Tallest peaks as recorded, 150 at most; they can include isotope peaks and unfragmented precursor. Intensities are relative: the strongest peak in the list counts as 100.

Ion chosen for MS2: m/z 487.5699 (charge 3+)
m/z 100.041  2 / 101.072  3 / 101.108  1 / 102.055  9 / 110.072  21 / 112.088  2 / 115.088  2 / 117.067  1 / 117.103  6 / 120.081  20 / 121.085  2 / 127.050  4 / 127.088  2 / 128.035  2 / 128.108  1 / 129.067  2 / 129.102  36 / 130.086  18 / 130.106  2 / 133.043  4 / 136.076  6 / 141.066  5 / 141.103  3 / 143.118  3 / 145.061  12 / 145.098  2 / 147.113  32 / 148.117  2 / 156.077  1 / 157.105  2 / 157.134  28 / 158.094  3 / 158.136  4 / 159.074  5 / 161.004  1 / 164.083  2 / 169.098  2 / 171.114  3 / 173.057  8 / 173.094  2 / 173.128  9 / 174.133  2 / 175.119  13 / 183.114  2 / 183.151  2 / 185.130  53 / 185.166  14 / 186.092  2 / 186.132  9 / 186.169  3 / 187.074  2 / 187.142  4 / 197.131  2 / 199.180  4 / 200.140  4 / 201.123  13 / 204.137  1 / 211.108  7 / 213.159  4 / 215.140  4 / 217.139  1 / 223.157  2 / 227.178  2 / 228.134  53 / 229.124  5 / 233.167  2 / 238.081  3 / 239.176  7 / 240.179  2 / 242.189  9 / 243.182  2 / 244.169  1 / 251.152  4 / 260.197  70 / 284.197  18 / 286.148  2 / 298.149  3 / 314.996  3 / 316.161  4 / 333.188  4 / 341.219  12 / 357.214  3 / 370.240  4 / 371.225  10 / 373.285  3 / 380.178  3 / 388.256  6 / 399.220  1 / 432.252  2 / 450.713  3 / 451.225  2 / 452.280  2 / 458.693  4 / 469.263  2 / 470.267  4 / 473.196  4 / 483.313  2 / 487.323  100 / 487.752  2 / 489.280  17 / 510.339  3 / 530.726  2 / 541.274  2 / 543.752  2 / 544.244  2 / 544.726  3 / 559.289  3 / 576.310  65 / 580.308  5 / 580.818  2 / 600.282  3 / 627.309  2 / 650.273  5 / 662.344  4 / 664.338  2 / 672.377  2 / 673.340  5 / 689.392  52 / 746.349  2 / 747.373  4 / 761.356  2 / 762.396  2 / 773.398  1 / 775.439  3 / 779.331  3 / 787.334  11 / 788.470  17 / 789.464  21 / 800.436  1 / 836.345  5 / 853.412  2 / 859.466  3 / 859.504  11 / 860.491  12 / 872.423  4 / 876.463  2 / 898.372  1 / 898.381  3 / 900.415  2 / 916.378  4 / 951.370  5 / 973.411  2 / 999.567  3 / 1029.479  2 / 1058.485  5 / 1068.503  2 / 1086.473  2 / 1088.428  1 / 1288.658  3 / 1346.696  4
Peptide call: N[+0.9840]GEC[+57.0215]FRADHLLK
Match confidence: 0.99
PTMs: deamidation on N1 and carbamidomethylation on C4; Chemical formula: C62H97N19O20S; Bond coverage: 9 of 11; Species: Rattus norvegicus
Fragment assignments:
  101.108 imm K
  102.055 imm E
  110.072 imm H
  112.088 imm R-NH3
  120.081 imm F
  121.085 imm F+i
  129.102 y1-H2O
  130.086 y1-NH3
  130.106 y1-H2O+i
  133.043 imm C(cam)
  145.061 a2
  147.113 y1
  148.117 y1+i
  173.057 b2
  187.142 y3^2
  242.189 y2-H2O
  260.197 y2
  373.285 y3
  510.339 y4
  544.726 b9^2
  580.308 y9^2
  664.338 y11-H2O^2
  673.340 y11^2
  836.345 b7
  951.370 b8
  999.567 y8
  1088.428 b9
  1288.658 y10

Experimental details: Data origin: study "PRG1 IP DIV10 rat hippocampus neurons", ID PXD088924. The sample was prepared from Rattus norvegicus. Experimental condition: material: primary hippocampal neurons, immunoprecipitate; time: 10 days in vitro. Digest: trypsin. MS used: Q Exactive HF-X. Processing: isotope clusters collapsed and converted to charge 1; other peaks left as measured.